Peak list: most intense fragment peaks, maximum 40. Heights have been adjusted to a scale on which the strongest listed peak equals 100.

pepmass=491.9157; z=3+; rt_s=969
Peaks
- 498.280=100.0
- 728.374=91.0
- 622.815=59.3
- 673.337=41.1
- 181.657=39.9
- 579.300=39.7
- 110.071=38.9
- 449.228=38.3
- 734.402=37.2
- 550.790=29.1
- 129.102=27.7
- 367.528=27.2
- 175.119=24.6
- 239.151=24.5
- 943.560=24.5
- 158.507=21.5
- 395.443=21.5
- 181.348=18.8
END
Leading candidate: GATSGHTQHVHSVR (very strong)
Modifications: none
Formula: C60H96N24O20
Calculated monoisotopic mass: 1472.7233 Da
Precursor error: +1.4 ppm
Bonds covered: 7 of 13
Organism: Mycobacterium tuberculosis
Stretches of unproven order: G1-A2, H6-Q8, H9-V10, H11-V13
Annotation:
175.119  y1
498.280  y4
734.402  y6
550.790  y9++
579.300  y10++
622.815  y11++
673.337  y12++
449.228  y12+++
110.071  imm(H)

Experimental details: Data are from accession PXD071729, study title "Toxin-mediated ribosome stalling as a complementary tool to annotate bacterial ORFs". Taxon: Mycobacterium tuberculosis H37Rv. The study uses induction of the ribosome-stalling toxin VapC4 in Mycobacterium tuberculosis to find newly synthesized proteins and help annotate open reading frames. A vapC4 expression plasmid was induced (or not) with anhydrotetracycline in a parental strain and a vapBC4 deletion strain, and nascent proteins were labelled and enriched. The protease used was trypsin. The experiment used Orbitrap Eclipse as its mass spectrometer.